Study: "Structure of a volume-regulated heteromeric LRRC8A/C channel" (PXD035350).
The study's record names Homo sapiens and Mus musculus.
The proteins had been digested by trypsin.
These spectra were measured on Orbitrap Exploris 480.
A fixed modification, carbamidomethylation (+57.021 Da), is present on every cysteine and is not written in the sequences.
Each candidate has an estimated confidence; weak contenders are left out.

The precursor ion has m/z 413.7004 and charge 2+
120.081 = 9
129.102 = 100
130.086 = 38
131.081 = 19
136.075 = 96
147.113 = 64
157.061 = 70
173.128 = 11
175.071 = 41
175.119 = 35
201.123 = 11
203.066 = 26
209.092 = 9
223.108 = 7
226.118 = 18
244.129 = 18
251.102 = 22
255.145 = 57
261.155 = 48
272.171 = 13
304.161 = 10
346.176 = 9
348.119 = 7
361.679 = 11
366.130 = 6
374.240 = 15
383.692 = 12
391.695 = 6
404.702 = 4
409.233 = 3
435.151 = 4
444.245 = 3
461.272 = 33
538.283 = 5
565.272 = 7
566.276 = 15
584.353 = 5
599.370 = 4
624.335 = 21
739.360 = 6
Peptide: SDYSLNK
Estimated confidence: 0.99
Modified residues: none
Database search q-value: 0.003
Measured neutral mass: 825.386 Da
Stretches of unproven order: none
Interpreted peaks: 147.113 -> y1 +K; 261.155 -> y2 +N; 374.240 -> y3 +L; 461.272 -> y4 +S; 624.335 -> y5 +Y; 739.360 -> y6 +D; 203.066 -> b2 +SD; 366.130 -> b3 +Y; 129.102 -> y1-H2O; 130.086 -> y1-NH3; 244.129 -> y2-NH3; 444.245 -> y4-NH3; 304.161 -> y5-NH3 2+; 348.119 -> b3-H2O; 435.151 -> b4-H2O; 175.071 -> a2; 173.128 -> int(SL-CO); 201.123 -> int(SL); 223.108 -> int(YS-CO); 251.102 -> int(YS); 136.075 -> imm. Y